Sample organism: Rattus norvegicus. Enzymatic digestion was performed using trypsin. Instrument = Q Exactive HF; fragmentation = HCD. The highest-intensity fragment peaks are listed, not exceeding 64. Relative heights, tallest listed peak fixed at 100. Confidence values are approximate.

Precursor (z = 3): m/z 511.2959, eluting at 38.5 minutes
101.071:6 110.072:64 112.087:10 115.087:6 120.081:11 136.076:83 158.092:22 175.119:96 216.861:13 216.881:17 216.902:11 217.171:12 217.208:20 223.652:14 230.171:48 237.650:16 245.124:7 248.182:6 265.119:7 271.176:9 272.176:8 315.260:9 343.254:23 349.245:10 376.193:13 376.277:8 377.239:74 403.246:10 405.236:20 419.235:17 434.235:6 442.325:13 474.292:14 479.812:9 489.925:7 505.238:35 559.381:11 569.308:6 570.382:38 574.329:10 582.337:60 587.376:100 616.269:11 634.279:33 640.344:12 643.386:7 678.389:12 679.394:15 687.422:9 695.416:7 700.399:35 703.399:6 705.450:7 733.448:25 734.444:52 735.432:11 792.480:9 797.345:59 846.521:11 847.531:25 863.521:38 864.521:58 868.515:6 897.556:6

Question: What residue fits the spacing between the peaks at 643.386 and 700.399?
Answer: Gap 57.013: glycine (G), residue mass 57.021.

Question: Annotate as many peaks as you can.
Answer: y1 = 175.119, y2 = 272.176, y5 = 582.337, y6 = 695.416, b1 = 343.254, b3 = 643.386, b4 = 700.399, b5^2 = 419.235, b10^2 = 679.394, y1-NH3 = 158.092, y6-NH3 = 678.389, a1 = 315.260, imm(H) = 110.072, imm(R-NH3) = 112.087, tag ion = 230.171

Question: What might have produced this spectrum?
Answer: (tmt)-LNWGHIPVNPR
ID confidence: high
Competing matches: none

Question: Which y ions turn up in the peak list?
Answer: y1, y2, y5 and y6.

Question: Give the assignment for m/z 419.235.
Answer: Peak at m/z 419.235, assigned b5^2: the first 5 residues (LNWGH), charge 2+.